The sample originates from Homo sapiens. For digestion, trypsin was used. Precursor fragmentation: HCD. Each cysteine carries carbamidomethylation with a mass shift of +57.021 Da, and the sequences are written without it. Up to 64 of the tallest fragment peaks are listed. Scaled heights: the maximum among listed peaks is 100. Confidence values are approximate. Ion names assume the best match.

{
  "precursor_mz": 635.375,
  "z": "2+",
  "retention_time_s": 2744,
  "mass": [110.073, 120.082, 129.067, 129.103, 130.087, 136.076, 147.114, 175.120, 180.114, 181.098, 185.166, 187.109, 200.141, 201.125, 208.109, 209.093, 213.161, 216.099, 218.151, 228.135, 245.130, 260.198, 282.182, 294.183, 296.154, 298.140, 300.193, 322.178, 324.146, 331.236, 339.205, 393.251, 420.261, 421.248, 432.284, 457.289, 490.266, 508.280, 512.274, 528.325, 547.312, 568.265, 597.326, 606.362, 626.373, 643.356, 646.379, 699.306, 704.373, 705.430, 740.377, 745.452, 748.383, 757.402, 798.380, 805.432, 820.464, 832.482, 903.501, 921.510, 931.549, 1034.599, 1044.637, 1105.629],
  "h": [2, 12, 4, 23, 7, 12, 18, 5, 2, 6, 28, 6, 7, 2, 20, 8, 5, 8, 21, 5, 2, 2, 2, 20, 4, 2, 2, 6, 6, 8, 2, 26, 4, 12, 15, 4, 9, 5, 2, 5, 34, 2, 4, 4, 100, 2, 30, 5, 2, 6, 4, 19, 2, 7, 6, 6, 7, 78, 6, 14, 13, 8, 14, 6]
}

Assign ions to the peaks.
| m/z | ion |
|---|---|
| 147.11 | y1 +K |
| 218.15 | y2 +A |
| 331.24 | y3 +I |
| 432.28 | y4 +T |
| 547.31 | y5 +D |
| 646.38 | y6 +V |
| 745.45 | y7 +V |
| 832.48 | y8 +S |
| 931.55 | y9 +V |
| 1044.64 | y10 +L |
| 339.21 | b3 +QPL |
| 129.10 | y1-H2O |
| 130.09 | y1-NH3 |
| 200.14 | y2-H2O |
| 201.13 | y2-NH3 |
| 208.11 | b2-H2O |
| 209.09 | b2-NH3 |
| 322.18 | b3-NH3 |
| 420.26 | b4-H2O |
| 421.25 | b4-NH3 |
| 508.28 | b5-NH3 |
| 606.36 | b6-H2O |
| 705.43 | b7-H2O |
| 820.46 | b8-H2O |
| 921.51 | b9-H2O |
| 1034.60 | b10-H2O |
| 1105.63 | b11-H2O |
| 626.37 | prec-H2O++ |
| 185.17 | internal-LV-CO |
| 187.11 | internal-VS |
| 213.16 | internal-LV |
| 282.18 | internal-LVS-H2O |
| 300.19 | internal-LVS |

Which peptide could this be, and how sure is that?
QPLVSVVDTIAK
Probability: 99%

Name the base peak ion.
The peak at m/z 626.373 is prec-H2O++: the whole peptide after loss of water.

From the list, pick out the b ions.
b3.

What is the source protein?
V-type proton ATPase subunit C 2 (ATP6V1C2, Q8NEY4), residues 115 to 126.

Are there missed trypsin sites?
None.